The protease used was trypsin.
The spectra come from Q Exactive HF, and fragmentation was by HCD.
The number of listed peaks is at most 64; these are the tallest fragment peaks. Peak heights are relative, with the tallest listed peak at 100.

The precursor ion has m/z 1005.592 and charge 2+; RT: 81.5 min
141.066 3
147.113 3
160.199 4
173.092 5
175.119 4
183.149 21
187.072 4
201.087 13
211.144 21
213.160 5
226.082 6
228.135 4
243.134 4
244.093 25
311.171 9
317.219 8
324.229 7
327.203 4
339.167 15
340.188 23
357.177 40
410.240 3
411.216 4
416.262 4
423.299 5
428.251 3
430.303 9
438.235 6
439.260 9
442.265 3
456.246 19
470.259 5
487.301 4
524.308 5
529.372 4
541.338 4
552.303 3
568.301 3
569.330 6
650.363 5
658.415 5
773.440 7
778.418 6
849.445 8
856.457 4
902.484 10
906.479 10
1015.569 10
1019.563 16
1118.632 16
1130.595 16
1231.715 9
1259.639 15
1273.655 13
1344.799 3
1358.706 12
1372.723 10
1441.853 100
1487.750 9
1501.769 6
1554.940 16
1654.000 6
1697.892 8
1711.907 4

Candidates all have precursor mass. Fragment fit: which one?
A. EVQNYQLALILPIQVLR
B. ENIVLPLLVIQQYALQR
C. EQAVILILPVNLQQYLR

B, namely ENIVLPLLVIQQYALQR.

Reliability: near certain, 99%
Matched peaks:
- 175.119: y1
- 416.262: y3
- 487.301: y4
- 650.363: y5
- 778.418: y6
- 906.479: y7
- 1019.563: y8
- 1118.632: y9
- 1231.715: y10
- 1344.799: y11
- 1441.853: y12
- 1554.940: y13
- 1654.000: y14
- 244.093: b2
- 357.177: b3
- 456.246: b4
- 569.330: b5
- 226.082: b2-H2O
- 339.167: b3-H2O
- 438.235: b4-H2O
- 552.303: b5-NH3
- 428.251: a4
- 541.338: a5
- 183.149: int LP-CO
- 211.144: int LP
- 213.160: int IV
- 228.135: int NI
- 324.229: int LPL
- 327.203: int NIV
- 423.299: int IVLP